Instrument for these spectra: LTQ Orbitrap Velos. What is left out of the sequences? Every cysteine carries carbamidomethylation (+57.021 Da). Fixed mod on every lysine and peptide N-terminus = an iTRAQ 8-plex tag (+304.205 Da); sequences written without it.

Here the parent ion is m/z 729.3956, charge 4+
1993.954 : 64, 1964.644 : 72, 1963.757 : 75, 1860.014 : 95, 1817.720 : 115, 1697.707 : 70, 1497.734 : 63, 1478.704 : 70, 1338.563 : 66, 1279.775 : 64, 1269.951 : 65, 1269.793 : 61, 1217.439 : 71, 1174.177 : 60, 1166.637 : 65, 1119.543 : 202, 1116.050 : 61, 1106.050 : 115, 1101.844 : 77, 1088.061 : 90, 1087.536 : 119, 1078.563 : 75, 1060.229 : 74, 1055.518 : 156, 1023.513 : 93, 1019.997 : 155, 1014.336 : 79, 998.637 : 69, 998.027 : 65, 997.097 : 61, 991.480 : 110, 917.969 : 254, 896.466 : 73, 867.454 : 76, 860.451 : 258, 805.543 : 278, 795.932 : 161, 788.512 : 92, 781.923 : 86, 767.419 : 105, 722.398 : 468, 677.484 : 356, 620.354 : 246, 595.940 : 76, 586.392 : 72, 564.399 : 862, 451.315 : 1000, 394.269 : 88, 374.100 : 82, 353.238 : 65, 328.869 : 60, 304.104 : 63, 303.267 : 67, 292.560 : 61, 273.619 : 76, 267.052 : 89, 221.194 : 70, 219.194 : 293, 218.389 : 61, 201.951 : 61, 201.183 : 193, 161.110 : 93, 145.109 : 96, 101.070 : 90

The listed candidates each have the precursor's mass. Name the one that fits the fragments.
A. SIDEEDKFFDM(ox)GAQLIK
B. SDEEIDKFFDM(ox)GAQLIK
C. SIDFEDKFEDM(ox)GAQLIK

Choice C, SIDFEDKFEDM(ox)GAQLIK. Matched fragment ions of the b and y series: 11 for A, 10 for B and 15 for C.

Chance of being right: 99%
Matched peaks:
  101.07 imm Q
  451.32 y1
  564.40 y2
  620.35 b3
  677.48 y3
  722.40 b7^2+
  767.42 b4
  788.51 y4-NH3
  795.93 b8^2+
  805.54 y4
  860.45 b9^2+
  896.47 b5
  917.97 b10^2+
  991.48 b11^2+
  1020.00 b12^2+
  1055.52 b13^2+
  1119.54 b14^2+